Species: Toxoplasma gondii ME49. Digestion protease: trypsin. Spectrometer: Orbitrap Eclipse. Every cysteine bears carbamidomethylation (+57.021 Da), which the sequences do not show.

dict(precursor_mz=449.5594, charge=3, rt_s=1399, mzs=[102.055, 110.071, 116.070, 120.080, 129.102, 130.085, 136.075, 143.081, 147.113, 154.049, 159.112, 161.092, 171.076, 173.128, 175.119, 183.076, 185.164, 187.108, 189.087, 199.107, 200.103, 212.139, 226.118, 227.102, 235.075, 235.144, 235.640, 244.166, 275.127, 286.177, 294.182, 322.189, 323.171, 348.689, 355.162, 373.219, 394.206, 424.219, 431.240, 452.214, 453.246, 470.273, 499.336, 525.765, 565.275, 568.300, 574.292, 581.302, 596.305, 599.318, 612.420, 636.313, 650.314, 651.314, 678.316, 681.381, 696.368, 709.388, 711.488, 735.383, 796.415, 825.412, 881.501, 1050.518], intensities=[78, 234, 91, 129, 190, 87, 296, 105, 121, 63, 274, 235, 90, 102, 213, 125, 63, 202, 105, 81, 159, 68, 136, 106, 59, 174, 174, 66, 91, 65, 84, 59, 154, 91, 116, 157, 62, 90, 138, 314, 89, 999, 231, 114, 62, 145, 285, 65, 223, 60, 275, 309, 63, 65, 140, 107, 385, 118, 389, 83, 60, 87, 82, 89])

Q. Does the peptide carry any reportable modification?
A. No modifications to list.

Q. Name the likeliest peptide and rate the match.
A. AQPPQEPEPPTR (90%)

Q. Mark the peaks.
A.
m/z 102.06: imm E
m/z 175.12: y1
m/z 183.08: b2-NH3
m/z 200.10: b2
m/z 235.64: y4++
m/z 323.17: int. QPP
m/z 348.69: y6++
m/z 355.16: int. PQE
m/z 373.22: y3
m/z 394.21: b4
m/z 452.21: int. PPQE
m/z 453.25: y4-NH3
m/z 470.27: y4
m/z 525.77: y9++
m/z 574.29: y10++
m/z 581.30: y5-H2O
m/z 599.32: y5
m/z 651.31: b6
m/z 696.37: y6
m/z 825.41: y7
m/z 1050.52: y9

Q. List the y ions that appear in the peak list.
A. y1, y3, y4, y5, y6, y7, y9 and y10.

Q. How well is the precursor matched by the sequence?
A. The calculated value is m/z 449.5615, and the resulting error is -4.6 ppm.

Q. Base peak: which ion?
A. m/z 470.273 is identified as y4, representing the last 4 residues (PPTR), charge 1+.